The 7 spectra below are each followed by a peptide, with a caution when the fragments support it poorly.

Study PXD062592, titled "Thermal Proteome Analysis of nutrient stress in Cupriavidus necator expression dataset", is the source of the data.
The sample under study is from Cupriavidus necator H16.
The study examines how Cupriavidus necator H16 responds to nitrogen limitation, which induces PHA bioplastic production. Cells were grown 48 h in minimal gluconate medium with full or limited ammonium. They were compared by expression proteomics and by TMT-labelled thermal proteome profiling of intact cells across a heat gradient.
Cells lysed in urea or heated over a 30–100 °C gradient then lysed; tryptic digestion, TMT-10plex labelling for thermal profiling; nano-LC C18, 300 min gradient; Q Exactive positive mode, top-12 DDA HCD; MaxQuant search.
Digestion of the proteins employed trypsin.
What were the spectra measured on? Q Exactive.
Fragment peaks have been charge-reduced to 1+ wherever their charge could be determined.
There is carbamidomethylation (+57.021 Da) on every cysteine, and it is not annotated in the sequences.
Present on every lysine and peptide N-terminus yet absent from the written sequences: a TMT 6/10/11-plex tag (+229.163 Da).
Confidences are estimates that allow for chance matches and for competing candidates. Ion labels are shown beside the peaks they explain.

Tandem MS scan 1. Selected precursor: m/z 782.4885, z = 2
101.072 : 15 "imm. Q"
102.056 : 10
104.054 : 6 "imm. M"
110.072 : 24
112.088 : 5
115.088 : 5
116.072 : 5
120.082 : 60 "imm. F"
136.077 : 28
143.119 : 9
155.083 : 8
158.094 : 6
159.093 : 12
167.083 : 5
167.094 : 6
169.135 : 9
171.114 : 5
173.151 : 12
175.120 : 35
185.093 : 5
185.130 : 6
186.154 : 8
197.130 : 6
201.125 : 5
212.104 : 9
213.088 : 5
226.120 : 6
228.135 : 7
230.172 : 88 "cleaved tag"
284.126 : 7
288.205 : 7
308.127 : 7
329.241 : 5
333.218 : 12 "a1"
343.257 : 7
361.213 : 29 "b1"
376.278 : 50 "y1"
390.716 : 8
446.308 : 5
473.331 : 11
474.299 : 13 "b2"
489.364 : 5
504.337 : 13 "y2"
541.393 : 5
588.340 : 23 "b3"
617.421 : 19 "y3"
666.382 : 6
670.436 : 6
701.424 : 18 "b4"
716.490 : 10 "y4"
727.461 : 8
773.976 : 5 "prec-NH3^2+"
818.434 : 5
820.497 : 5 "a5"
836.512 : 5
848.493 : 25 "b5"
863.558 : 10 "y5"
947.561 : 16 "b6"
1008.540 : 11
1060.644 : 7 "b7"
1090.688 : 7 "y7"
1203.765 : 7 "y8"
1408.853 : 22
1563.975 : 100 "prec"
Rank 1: MINLFVLQK
How sure: 0.98
Chemical formula: C68[13C]8H128N14[15N]2O16S | Monoisotopic mass: 1562.9624 Da | Matched intensity: 59% | Cleavages seen: 8 of 8 | Order not shown by the fragments: none

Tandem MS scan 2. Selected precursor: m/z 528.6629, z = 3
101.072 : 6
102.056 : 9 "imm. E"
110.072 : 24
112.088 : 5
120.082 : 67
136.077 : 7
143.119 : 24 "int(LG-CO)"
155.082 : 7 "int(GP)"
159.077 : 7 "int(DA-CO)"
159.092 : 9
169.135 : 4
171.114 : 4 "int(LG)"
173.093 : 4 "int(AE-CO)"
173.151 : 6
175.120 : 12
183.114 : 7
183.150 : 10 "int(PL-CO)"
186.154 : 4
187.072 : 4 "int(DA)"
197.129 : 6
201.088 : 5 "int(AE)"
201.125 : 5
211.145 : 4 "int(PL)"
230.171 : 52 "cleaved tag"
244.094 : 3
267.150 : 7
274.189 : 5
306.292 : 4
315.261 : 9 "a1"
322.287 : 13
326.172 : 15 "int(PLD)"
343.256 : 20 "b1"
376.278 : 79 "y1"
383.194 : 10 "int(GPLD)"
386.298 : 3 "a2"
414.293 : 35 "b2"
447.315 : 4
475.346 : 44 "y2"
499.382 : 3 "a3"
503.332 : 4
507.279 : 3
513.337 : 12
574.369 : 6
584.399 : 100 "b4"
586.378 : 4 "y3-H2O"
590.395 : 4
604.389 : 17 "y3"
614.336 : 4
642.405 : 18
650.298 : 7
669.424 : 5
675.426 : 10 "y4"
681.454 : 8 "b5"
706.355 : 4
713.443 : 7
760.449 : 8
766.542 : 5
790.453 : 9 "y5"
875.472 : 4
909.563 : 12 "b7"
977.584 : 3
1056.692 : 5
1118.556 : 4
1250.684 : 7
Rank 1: LALGPLDAEVK
How sure: 0.99
Chemical formula: C67[13C]8H128N14[15N]2O20 | Monoisotopic mass: 1582.9700 Da | Matched intensity: 62% | Cleavages seen: 9 of 10 | Order not shown by the fragments: L3-G4

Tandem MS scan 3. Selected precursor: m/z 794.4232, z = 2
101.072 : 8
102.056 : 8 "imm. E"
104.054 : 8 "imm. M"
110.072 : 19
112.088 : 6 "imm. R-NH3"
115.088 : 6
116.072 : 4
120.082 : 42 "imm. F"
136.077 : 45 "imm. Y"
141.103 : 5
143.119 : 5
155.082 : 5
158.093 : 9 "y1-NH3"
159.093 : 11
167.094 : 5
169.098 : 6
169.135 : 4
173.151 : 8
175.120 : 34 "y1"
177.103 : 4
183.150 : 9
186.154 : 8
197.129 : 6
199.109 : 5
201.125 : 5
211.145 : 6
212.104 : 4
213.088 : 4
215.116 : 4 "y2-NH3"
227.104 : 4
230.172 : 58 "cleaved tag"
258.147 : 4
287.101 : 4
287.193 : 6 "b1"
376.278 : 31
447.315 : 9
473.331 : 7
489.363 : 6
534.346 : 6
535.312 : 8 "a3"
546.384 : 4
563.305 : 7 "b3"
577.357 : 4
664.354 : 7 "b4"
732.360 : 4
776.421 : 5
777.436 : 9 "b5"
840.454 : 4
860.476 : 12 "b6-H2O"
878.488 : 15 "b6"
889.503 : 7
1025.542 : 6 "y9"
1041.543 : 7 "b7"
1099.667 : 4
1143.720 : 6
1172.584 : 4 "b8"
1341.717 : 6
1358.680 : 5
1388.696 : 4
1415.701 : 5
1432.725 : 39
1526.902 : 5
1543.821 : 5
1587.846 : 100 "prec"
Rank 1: GFETITYMLAGR
How sure: 0.90
Chemical formula: C69[13C]4H115N16[15N]O20S | Monoisotopic mass: 1586.8330 Da | Matched intensity: 56% | Cleavages seen: 8 of 11 | Order not shown by the fragments: F2-E3, L9-G11

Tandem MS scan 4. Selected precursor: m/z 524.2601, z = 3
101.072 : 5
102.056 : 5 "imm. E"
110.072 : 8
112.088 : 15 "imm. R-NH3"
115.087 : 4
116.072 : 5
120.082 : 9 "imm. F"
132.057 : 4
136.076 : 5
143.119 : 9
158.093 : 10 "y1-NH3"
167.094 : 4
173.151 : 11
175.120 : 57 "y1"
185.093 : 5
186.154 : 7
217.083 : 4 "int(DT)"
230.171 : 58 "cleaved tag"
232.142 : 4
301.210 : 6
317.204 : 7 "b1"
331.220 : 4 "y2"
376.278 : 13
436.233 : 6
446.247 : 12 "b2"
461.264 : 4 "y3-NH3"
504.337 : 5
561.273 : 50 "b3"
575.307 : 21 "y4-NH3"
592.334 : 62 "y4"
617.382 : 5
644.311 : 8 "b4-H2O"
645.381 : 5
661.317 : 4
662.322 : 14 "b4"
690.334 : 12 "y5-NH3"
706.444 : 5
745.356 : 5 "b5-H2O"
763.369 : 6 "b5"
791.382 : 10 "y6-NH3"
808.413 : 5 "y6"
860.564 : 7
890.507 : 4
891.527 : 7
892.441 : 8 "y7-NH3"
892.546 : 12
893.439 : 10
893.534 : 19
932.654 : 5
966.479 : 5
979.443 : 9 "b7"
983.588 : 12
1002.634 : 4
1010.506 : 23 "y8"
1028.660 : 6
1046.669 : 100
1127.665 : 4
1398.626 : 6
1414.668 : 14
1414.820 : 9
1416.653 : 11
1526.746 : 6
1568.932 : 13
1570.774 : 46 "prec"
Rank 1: SEDTTTDNFRR
How sure: 0.99
Chemical formula: C61[13C]4H104N19[15N]O25 | Monoisotopic mass: 1569.7586 Da | Matched intensity: 55% | Cleavages seen: 8 of 10 | Order not shown by the fragments: T6-D7, N8-F9

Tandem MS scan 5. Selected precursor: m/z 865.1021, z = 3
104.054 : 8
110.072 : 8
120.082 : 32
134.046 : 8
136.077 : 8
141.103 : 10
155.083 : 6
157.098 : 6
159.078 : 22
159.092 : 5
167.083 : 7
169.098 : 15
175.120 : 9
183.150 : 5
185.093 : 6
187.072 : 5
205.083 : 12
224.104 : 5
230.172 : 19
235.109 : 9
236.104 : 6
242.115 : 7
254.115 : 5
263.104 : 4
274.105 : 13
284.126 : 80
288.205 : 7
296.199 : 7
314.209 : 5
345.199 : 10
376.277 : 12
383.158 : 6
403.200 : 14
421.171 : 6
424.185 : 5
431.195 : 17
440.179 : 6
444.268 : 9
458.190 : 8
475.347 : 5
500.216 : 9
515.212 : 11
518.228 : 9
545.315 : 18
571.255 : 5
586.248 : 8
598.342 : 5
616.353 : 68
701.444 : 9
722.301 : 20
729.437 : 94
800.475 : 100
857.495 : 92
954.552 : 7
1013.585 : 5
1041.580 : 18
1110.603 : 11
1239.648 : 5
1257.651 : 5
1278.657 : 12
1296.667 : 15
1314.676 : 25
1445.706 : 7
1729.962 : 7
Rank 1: no peptide assigned

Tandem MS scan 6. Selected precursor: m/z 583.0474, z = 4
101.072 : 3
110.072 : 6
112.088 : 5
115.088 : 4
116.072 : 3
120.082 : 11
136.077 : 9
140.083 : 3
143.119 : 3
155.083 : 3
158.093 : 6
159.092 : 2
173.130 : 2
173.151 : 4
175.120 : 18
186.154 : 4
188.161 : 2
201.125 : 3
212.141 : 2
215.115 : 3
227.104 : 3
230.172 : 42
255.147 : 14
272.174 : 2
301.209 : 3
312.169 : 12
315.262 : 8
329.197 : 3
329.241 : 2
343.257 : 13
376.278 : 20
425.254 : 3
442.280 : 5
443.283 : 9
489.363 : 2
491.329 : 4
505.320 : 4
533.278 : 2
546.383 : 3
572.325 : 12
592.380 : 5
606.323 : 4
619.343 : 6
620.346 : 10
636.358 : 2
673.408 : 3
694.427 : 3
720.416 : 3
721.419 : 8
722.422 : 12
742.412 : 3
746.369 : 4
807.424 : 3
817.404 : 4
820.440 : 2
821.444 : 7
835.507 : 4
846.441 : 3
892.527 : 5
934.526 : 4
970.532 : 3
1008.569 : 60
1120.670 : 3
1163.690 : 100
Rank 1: no confident match

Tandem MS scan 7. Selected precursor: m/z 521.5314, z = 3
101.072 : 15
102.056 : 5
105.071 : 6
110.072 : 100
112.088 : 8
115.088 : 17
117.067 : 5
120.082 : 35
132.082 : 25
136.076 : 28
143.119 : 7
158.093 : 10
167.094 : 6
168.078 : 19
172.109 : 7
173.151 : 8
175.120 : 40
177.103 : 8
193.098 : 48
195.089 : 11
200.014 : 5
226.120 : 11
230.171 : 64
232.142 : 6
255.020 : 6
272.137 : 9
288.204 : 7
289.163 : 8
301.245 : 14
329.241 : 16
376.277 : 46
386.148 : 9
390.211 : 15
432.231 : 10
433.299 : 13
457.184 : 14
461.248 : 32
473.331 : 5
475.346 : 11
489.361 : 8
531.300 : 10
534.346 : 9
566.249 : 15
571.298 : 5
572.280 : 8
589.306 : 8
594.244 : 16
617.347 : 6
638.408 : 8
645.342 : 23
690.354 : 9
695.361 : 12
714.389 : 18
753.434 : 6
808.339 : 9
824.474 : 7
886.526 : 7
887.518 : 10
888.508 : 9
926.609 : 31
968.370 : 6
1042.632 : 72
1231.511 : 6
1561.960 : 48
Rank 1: no peptide assigned